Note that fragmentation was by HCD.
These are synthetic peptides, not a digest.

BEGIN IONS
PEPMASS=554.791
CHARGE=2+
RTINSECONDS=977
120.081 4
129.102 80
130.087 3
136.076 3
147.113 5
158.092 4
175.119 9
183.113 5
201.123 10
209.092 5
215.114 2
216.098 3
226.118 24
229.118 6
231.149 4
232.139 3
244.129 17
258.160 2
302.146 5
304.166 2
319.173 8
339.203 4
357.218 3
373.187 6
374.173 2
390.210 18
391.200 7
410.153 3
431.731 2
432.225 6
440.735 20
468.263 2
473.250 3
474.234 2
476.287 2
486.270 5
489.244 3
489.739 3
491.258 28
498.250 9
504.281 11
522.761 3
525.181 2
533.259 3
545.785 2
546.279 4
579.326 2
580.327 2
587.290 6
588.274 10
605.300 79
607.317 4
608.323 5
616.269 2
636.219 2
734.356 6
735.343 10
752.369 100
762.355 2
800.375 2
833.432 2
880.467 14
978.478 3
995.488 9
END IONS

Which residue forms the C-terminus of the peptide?
Residue: arginine (R).

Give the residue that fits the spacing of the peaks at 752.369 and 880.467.
Observed difference: 128.098. Matching residue: lysine (K). Residue mass: 128.095.

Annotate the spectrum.
y1 at 175.119 | y2 at 232.139 | y3 at 319.173 | y4 at 390.210 | y5 at 491.258 | y6 at 605.300 | y7 at 752.369 | y8 at 880.467 | y8(2+) at 440.735 | y9 at 995.488 | y9(2+) at 498.250 | b2 at 229.118 | b4 at 504.281 | y1-NH3 at 158.092 | y2-NH3 at 215.114 | y3-NH3 at 302.146 | y4-NH3 at 373.187 | y5-H2O at 473.250 | y5-NH3 at 474.234 | y6-H2O at 587.290 | y6-NH3 at 588.274 | y7-H2O at 734.356 | y7-NH3 at 735.343 | y8-H2O(2+) at 431.731 | y8-NH3(2+) at 432.225 | y9-H2O(2+) at 489.244 | y9-NH3(2+) at 489.739 | b3-H2O at 339.203 | b4-H2O at 486.270 | a2 at 201.123 | a4 at 476.287 | precursor-H2O(2+) at 545.785 | precursor-NH3(2+) at 546.279 | internal-NT at 216.098 | internal-DK at 244.129 | internal-DKF at 391.200 | immonium F at 120.081

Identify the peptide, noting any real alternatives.
1. LDKFNTASGR [0.99]